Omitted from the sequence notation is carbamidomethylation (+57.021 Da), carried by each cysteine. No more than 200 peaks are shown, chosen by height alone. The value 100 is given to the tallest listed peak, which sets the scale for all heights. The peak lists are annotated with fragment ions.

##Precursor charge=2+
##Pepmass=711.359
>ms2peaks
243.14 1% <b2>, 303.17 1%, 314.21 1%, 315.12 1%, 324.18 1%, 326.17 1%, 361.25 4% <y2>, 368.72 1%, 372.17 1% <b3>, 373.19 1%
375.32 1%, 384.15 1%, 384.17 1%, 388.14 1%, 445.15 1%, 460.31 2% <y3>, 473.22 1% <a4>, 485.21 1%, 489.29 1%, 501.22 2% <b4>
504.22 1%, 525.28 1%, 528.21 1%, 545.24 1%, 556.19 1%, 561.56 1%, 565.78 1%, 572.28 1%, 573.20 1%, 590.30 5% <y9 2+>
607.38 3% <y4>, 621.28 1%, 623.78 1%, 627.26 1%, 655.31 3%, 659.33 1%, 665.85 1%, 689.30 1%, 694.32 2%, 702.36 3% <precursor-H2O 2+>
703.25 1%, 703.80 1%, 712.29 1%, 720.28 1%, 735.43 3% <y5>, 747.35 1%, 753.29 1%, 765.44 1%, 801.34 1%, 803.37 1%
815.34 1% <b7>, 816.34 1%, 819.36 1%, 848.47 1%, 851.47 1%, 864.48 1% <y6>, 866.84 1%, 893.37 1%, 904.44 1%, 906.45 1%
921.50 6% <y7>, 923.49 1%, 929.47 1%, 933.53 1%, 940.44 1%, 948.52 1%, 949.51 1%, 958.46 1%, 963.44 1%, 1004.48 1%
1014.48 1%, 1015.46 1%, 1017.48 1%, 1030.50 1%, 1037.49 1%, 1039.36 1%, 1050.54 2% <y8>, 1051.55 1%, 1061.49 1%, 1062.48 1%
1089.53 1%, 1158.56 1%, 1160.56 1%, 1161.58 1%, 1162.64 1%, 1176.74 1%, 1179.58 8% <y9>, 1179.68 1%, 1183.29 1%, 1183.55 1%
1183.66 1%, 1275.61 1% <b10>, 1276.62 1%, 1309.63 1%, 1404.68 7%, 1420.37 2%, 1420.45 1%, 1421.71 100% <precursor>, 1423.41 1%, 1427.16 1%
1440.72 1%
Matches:
  LEEEGEQFVK[+86.0368]K - 90%
PTMs: hydroxyisobutyrylation on K10
Molecular formula: C63H100N14O23
Monoisotopic mass: 1420.7086 Da
Explained intensity: 71%
Taxon: Mus musculus
Observed mass: 1420.703 Da

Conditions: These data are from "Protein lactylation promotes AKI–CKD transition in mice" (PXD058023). In terms of species, the sample is from Mus musculus. Conditions of this sample: material: kidney. Enzymatic digestion was performed using trypsin. Acquisition instrument: timsTOF Pro. Note that fragments of known charge are reported as if singly charged.